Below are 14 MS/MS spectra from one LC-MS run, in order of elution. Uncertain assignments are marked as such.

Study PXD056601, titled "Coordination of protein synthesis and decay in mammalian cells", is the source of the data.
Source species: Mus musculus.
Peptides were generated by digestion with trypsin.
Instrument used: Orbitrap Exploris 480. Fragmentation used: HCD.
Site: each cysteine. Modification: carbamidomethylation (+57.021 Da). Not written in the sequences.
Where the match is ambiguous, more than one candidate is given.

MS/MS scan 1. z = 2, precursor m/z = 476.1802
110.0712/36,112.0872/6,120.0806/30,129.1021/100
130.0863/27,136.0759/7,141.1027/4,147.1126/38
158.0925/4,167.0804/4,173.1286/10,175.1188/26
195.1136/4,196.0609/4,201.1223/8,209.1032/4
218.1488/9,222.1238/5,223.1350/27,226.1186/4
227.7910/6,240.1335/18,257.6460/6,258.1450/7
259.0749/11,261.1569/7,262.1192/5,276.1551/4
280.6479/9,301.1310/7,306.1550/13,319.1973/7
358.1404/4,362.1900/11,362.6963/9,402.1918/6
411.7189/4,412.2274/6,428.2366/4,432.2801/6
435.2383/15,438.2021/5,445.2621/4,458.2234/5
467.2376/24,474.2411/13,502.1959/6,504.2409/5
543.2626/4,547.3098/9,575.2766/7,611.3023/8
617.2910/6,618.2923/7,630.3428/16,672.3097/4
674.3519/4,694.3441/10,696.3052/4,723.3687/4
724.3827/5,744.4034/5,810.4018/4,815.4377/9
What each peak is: immonium R-NH3 112.0872, y1-NH3 158.0925, y1 175.1188, b3 358.1404
Sequences that fit:
1. QDNCGDSR (confidence 0.75)

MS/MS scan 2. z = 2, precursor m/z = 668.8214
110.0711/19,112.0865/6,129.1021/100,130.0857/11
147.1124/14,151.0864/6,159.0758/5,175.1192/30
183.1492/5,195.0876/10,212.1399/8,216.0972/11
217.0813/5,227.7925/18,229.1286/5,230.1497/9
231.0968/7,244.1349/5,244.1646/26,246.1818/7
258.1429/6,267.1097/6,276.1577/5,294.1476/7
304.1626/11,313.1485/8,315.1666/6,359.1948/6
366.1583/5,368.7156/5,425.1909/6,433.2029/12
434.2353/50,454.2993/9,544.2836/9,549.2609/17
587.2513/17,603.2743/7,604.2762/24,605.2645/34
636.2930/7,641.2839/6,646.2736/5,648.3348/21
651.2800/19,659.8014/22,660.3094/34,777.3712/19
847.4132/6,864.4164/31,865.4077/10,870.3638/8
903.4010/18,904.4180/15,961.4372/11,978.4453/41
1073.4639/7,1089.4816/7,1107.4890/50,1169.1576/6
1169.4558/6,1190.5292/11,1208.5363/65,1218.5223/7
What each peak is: immonium R-NH3 112.0865, SA internal 159.0758, y1 175.1192, b2-H2O 212.1399, SE internal 217.0813, y2-NH3 229.1286, b2 230.1497, TE internal 231.0968, b3 359.1948, y4 434.2353, y5 549.2609, y6 648.3348, precursor-NH3^2 660.3094, y7 777.3712, b8 903.4010, y9 978.4453, b10-H2O 1073.4639, y10-H2O 1089.4816, y10 1107.4890, y11-H2O 1190.5292, y11 1208.5363
Sequences that fit:
1. KTENSEVDTSAR (confidence 0.99)

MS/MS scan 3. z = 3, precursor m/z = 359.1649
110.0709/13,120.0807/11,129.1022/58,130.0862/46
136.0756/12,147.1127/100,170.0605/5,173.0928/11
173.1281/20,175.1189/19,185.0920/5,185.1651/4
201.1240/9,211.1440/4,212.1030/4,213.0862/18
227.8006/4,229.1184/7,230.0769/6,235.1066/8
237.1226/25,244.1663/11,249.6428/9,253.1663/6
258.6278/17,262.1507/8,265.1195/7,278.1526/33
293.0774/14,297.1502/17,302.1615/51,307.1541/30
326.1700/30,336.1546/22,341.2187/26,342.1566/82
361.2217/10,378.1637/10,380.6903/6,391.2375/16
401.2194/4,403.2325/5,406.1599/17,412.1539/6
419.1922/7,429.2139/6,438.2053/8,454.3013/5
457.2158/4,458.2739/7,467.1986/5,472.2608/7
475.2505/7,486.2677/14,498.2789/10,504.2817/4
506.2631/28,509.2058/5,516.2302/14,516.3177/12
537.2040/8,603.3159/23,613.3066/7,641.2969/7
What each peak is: immonium H 110.0709, immonium F 120.0807, a2 173.0928, y1 175.1189, y4^2 249.6428, y2 262.1507, y5^2 307.1541, y3 361.2217, y6^2 380.6903, y7^2 438.2053, y4 498.2789, y5 613.3066
Sequences that fit:
1. AEDFDHVSR (confidence 0.90)

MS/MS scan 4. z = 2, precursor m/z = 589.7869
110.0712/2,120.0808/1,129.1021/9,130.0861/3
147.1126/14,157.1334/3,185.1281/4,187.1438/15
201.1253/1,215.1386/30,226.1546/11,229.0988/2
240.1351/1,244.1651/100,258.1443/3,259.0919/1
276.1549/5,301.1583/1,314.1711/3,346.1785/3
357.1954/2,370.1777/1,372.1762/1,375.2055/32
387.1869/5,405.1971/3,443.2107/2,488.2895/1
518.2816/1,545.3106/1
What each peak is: y1-H2O 129.1021, y1-NH3 130.0861, y1 147.1126, a2 201.1253
Sequences that fit:
1. EVTNCESLVK (confidence 0.60)
2. EEKKEEEEK at M+1 (confidence 0.15)

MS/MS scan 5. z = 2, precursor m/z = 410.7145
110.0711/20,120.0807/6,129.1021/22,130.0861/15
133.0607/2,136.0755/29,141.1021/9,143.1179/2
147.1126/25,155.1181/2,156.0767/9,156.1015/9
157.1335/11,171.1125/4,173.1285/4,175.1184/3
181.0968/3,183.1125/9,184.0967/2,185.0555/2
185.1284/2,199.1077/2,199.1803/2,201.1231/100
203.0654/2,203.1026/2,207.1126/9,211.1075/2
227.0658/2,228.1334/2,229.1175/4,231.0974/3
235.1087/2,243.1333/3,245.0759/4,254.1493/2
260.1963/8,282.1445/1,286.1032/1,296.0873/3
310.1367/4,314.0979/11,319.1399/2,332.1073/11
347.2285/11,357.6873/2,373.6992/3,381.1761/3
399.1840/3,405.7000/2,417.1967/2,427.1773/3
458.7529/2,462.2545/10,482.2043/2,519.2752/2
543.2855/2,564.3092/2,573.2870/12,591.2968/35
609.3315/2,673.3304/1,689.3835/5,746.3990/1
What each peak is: y1-H2O 129.1021, y1-NH3 130.0861, y1 147.1126, y5 519.2752, y7 689.3835
Sequences that fit:
1. MGLADSVK (confidence 0.80)

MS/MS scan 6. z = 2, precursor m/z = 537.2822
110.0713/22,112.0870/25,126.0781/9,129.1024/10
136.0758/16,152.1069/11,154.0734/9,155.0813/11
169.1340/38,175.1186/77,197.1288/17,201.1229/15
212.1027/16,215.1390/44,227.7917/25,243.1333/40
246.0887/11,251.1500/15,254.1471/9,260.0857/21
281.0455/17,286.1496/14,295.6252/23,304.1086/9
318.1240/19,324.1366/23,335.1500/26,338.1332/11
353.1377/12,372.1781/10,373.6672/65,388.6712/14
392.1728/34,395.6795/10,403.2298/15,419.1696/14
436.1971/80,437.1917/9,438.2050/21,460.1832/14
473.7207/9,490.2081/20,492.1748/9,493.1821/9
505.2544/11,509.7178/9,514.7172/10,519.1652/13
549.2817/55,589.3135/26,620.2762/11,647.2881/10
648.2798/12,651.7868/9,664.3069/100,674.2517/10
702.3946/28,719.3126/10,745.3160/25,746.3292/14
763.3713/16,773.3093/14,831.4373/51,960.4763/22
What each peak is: immonium R-NH3 112.0870, y1 175.1186, a2 215.1390, b2 243.1333, y4-H2O^2 286.1496, b3 372.1781, y3 403.2298, y4 589.3135, y5 702.3946, y6 831.4373, y7 960.4763
Sequences that fit:
1. LEELWLDR (confidence 0.99)

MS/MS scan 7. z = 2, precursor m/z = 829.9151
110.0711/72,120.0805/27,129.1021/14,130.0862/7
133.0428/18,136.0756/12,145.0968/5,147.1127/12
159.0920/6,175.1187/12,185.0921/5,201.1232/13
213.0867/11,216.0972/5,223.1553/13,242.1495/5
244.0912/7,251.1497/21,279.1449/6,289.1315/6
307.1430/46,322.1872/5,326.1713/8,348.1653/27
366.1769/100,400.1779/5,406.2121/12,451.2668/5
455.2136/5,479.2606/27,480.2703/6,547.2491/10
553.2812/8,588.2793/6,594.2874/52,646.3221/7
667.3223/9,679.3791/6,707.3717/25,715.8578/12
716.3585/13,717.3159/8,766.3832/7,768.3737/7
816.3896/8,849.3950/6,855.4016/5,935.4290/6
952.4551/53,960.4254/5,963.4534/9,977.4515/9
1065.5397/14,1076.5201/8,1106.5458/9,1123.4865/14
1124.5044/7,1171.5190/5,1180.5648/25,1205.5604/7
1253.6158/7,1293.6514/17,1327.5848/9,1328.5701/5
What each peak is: immonium H 110.0711, immonium F 120.0805, y1-H2O 129.1021, y1-NH3 130.0862, immonium C(cam) 133.0428, y1 147.1127, PS internal 185.0921, a2 201.1232, TN internal 216.0972, IH-CO internal 223.1553, IH internal 251.1497, y2-H2O 289.1315, y2 307.1430, DLP internal 326.1713, b3-H2O 348.1653, b3 366.1769, y3 406.2121, a4 451.2668, b4 479.2606, PSTNF internal 547.2491, y4 553.2812, b5 594.2874, PSTNFV internal 646.3221, y5 667.3223, a6 679.3791, b6 707.3717, y12^2 715.8578, y12^2 13C 716.3585, y6 768.3737, y7 855.4016, y8-NH3 935.4290, y8 952.4551, y9 1065.5397, b10 1106.5458, y10 1180.5648, b11 1253.6158, y11 1293.6514
Sequences that fit:
1. DIHLDLPSTNFVCK (confidence 0.99)

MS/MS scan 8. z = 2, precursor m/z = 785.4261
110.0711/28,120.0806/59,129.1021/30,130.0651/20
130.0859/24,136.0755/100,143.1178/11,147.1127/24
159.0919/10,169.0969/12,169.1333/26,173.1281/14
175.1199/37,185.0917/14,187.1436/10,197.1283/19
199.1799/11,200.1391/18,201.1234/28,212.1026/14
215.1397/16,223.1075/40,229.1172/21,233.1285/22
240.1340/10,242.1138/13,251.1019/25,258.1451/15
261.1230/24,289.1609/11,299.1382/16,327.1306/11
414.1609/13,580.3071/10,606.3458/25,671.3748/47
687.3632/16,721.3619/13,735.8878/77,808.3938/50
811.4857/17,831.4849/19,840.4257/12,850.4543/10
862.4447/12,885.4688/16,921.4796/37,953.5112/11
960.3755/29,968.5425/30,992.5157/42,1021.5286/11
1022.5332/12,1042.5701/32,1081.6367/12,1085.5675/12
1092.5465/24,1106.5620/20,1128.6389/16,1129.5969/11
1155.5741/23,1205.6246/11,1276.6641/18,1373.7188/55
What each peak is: immonium H 110.0711, y1-H2O 129.1021, y1-NH3 130.0859, immonium Y 136.0755, y1 147.1127, a2 201.1234, b2 229.1172, y2-H2O 258.1451, y11^2 671.3748, b6-H2O 721.3619, b7-H2O 808.3938, y7 831.4849, b8-H2O 921.4796, y8 968.5425, y9 1081.6367
Sequences that fit:
1. LDPYLHSLELLEK (confidence 0.85)
Apparently also in the isolation window: VPPAINQFTQALDR (2+), giving y1 175.1199, b2 197.1283, y9 1092.5465, y10 1205.6246, y11 1276.6641, y12 1373.7188

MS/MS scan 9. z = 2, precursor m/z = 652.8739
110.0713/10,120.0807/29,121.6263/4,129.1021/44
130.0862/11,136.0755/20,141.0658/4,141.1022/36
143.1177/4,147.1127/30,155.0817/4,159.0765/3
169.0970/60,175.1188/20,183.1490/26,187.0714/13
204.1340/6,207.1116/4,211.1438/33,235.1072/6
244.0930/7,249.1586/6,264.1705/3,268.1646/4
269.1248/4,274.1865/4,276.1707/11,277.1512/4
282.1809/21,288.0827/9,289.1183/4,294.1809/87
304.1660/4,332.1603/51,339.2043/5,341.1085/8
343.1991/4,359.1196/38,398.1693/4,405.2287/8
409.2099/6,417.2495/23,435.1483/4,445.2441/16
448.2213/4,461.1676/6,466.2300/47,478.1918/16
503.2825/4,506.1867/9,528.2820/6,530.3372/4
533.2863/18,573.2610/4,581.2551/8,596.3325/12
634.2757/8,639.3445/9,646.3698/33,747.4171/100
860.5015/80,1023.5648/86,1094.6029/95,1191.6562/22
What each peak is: immonium Y 136.0755, PA-CO internal 141.1022, PA internal 169.0970, y1 175.1188, a2 183.1490, AY-CO internal 207.1116, b2 211.1438, AY internal 235.1072, b3-H2O 264.1705, y2 274.1865, b3 282.1809, PAY internal 332.1603, TIQ internal 343.1991, y3 405.2287, a4 417.2495, b4 445.2441, y8-H2O^2 503.2825, y4 533.2863, y10^2 596.3325, y5 646.3698, y6 747.4171, y7 860.5015, y8 1023.5648, y9 1094.6029, y10 1191.6562
Sequences that fit:
1. LPAYLTIQMVR (confidence 0.99)

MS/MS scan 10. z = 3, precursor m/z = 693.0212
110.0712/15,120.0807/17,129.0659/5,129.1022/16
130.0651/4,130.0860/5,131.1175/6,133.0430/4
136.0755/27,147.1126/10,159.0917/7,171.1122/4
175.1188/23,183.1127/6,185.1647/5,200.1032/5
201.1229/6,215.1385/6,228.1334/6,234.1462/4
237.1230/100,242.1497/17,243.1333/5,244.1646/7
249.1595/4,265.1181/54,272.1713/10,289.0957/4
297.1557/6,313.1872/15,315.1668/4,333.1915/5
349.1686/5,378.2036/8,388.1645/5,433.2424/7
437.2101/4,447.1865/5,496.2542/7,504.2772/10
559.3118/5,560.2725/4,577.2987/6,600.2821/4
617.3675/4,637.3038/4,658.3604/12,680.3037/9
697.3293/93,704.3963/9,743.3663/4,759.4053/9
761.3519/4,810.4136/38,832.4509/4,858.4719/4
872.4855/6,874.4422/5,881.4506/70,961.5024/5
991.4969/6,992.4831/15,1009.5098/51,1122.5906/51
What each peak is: y1-H2O 129.1022, y1-NH3 130.0860, y1 147.1126, y2 234.1462, b3-H2O 297.1557, b3 315.1668, y4 433.2424, y5 504.2772, y6 617.3675, y7 704.3963, b7 761.3519, y8 832.4509, b8 874.4422, y9 961.5024
Sequences that fit:
1. VSQISDMILEEQSLAAQSK (confidence 0.90)
Apparently also in the isolation window: TYSYLTPDLWK (2+), giving b2 265.1181, y2 333.1915, y5 658.3604, y6 759.4053, y7 872.4855, y9 1122.5906

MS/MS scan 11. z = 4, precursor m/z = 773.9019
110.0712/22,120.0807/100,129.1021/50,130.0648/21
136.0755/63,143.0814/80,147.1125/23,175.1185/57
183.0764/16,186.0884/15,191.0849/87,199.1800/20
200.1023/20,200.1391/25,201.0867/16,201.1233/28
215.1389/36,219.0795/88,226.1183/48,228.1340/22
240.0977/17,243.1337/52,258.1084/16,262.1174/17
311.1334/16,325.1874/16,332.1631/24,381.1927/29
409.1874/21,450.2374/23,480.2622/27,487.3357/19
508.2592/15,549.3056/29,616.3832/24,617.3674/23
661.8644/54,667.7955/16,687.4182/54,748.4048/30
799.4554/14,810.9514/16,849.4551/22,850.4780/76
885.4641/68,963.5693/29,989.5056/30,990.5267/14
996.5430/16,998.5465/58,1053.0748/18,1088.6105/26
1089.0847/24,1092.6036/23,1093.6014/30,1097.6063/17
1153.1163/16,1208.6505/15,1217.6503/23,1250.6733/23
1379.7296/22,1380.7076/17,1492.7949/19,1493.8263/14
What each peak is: immonium Y 136.0755, y1 175.1185, a2 191.0849, y3-NH3^2 200.1391, b2 219.0795, b3 332.1631, y4 487.3357, y5 616.3832, y6 687.4182, y14^2 810.9514, y7 850.4780, y8 963.5693, y17^2 996.5430, y18^2 1053.0748, y19^2 1088.6105, y9 1092.6036, y9 13C 1093.6014, y20^2 1153.1163, y21-NH3^2 1208.6505, y11 1250.6733, y12 1379.7296, y13 1492.7949
Sequences that fit:
1. SMLEAQQEALEELKLESAELYAEAIKR (confidence 0.99)

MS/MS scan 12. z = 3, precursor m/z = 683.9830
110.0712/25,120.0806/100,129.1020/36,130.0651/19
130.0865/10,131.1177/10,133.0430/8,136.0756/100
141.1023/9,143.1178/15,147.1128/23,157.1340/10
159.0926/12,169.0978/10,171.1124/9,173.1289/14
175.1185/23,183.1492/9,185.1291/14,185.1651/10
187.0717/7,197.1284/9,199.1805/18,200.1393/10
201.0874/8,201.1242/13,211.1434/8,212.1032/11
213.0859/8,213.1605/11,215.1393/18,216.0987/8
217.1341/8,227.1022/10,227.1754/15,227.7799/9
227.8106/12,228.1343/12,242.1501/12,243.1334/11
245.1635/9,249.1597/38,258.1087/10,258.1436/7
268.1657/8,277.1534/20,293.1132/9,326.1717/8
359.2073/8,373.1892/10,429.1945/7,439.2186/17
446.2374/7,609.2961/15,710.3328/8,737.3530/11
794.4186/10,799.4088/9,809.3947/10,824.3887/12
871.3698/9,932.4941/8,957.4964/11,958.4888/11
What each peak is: y1-H2O 129.1020, y1-NH3 130.0865, immonium C(cam) 133.0430, immonium Y 136.0756, y1 147.1128, y2-H2O 258.1436, y3 439.2186, y6 794.4186, y7 957.4964
Sequences that fit:
1. DSSAMCQSLLYELLYEK (confidence 0.90)

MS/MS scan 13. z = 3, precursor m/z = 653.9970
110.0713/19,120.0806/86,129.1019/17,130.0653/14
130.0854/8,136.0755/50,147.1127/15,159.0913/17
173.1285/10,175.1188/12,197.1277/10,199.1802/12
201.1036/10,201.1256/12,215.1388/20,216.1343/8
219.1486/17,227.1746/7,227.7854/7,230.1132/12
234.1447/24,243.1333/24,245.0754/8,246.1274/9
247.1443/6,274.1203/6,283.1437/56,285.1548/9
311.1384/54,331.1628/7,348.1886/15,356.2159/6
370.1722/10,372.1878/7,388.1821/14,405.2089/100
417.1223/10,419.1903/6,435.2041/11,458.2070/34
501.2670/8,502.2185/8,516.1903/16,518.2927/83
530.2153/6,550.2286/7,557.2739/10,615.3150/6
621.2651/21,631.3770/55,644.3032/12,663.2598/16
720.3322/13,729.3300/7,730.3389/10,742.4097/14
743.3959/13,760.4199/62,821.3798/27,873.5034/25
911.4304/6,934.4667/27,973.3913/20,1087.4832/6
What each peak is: immonium F 120.0806, y1-H2O 129.1019, y1-NH3 130.0854, immonium Y 136.0755, y1 147.1127, LL-CO internal 199.1802, LE-CO internal 215.1388, y2-H2O 216.1343, FV-CO internal 219.1486, LL internal 227.1746, y2 234.1447, LE internal 243.1333, DE internal 245.0754, FV internal 247.1443, a2 283.1437, IGN internal 285.1548, b2 311.1384, y3-NH3 331.1628, y3 348.1886, LLE internal 356.2159, IGNS internal 372.1878, y4-NH3 388.1821, y4 405.2089, GDED internal 417.1223, FVGD internal 419.1903, b3 458.2070, y5-NH3 501.2670, y5 518.2927, b4 557.2739, y6 631.3770, b6 729.3300, b6 13C 730.3389, y7-H2O 742.4097, y7-NH3 743.3959, y7 760.4199, y8 873.5034, b8 973.3913
Sequences that fit:
1. FYFVGDEDLLEIIGNSK at M+1 (confidence 0.90)

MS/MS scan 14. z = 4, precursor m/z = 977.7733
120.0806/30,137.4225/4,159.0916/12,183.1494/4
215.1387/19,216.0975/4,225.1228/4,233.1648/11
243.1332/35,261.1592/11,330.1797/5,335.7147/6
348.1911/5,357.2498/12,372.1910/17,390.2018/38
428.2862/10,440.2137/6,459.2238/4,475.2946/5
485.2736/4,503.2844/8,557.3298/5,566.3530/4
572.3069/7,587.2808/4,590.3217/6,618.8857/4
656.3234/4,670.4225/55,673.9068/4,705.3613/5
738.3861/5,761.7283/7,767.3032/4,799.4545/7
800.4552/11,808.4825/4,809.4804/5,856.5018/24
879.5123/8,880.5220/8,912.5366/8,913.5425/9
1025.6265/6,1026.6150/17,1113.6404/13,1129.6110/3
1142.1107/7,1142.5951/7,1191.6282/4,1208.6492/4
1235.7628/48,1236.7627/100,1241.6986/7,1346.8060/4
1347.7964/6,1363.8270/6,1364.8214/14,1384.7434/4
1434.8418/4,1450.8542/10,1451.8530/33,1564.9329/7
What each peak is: immonium W 159.0916, y6^2 335.7147, y10^2 557.3298, y6 670.4225, y7 856.5018, y9 1026.6150, y10 1113.6404, y11 1241.6986
Sequences that fit:
1. GDIPSTEQLAQEMLIISHHPSLVAVQSGLWPALLTR (confidence 0.60)
Apparently also in the isolation window: EIFLSQPILLELEAPLK (2+), giving b2 243.1332, y3 357.2498, b3 390.2018, y4 428.2862, b4 503.2844, b5 590.3217, y7 799.4545, y8 912.5366, y9 1025.6265, y11 1235.7628, y13 1450.8542